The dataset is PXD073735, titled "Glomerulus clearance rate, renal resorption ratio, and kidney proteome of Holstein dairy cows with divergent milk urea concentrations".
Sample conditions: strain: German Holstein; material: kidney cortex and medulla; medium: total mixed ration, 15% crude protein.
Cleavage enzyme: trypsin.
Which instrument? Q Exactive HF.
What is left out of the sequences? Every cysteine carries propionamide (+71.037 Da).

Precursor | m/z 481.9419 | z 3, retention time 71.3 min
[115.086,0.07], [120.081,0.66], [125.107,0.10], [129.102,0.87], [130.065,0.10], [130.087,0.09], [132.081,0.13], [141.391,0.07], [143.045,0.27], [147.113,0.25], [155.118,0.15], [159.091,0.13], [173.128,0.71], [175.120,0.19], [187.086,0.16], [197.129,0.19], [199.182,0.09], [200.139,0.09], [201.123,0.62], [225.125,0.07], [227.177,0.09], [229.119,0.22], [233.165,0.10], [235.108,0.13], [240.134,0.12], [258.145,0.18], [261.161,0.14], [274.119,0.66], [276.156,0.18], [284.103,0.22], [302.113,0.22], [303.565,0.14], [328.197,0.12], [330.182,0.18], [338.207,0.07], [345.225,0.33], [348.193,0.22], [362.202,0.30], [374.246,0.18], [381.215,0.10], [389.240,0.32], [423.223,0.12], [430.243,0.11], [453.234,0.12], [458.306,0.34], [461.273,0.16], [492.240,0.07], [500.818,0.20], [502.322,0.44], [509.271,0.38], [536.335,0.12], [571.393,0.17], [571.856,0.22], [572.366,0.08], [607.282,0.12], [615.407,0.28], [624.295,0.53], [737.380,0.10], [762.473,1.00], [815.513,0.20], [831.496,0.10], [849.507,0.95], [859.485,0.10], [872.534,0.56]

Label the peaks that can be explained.
120.08	imm. F
159.09	imm. W
175.12	y1
274.12	a2
284.10	b2-18
302.11	b2
328.20	y3-17
345.23	y3
374.25	internal FLL
430.24	internal KGPF
458.31	y4
500.82	y9^2
536.34	y10^2
571.39	y5
571.86	y11^2
815.51	y7
872.53	y8

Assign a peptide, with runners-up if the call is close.
DWAAKGPFLLGIR
Confidence in the match: firm
Close rivals: none found
Probable co-eluting peptide: LSFLLLEK, 2+, precursor 481.80. Ions: y1 147.11, b2 201.12, y2 276.16, b3 348.19, y3 389.24, b4 461.27, y4 502.32, y5 615.41, y6 762.47, y7 849.51